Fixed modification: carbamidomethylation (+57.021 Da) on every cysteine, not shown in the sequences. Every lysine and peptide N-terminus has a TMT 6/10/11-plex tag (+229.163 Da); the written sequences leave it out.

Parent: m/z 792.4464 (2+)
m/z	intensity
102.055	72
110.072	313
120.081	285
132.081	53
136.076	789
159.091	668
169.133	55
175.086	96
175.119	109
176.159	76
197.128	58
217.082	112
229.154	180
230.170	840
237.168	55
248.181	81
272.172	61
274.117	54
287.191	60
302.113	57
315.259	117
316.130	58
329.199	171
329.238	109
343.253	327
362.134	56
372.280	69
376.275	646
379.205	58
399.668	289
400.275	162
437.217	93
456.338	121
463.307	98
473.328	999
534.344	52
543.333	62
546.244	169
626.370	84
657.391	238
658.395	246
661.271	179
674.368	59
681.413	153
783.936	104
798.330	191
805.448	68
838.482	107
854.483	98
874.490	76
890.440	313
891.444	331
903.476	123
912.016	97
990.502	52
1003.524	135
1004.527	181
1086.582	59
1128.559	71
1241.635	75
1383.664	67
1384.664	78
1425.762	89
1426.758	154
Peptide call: LINW[+31.9898]DFASK - fairly high
Modified residues: dioxidation on W4 | Formula: C68[13C]8H116N14[15N]2O20 | Calculated monoisotopic mass: 1582.8761 Da | Explained intensity: 33% | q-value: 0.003 | Observed mass: 1582.878 Da | Stretches of unproven order: N3-D5
Fragment ions:
* 120.081 = Imm-F
* 159.091 = Imm-W
* 230.170 = intact tag
* 315.259 = a1
* 343.253 = b1
* 376.275 = y1
* 456.338 = b2
* 463.307 = y2
* 534.344 = y3
* 681.413 = y4
* 783.936 = p-NH3²⁺
* 903.476 = b5
* 1128.559 = y7
* 1241.635 = y8

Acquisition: Sample organism: Oceanidesulfovibrio marinus. Experimental condition: run type: fraction series; strain: CS1; material: cells. The sample was digested using trypsin. MS instrument: Q Exactive Plus | fragmentation: HCD.